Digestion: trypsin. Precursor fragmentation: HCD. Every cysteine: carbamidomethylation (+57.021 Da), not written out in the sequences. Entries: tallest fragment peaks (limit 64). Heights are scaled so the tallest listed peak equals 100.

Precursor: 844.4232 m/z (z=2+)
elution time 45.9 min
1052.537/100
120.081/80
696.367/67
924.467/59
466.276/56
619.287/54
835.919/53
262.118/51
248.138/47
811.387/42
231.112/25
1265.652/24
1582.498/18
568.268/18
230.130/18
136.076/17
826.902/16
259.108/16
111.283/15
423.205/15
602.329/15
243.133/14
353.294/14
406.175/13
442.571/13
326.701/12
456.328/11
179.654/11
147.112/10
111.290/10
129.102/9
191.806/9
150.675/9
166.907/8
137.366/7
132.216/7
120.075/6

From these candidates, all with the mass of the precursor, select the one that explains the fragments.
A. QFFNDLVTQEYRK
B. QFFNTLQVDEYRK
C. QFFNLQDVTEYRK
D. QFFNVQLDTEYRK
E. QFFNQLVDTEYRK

Pick D, QFFNVQLDTEYRK. Matched ions (b and y): 4 for A, 4 for B, 5 for C, 8 for D and 6 for E.

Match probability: 0.99
Fragment matches: 120.081 (immonium F), 129.102 (y1-H2O), 136.076 (immonium Y), 147.112 (y1), 248.138 (a2), 259.108 (b2-NH3), 262.118 (internal-FN), 406.175 (b3-NH3), 423.205 (b3), 466.276 (y3), 619.287 (b5-NH3), 696.367 (y5), 811.387 (y6), 835.919 (prec-NH3^2), 924.467 (y7), 1052.537 (y8), 1265.652 (y10)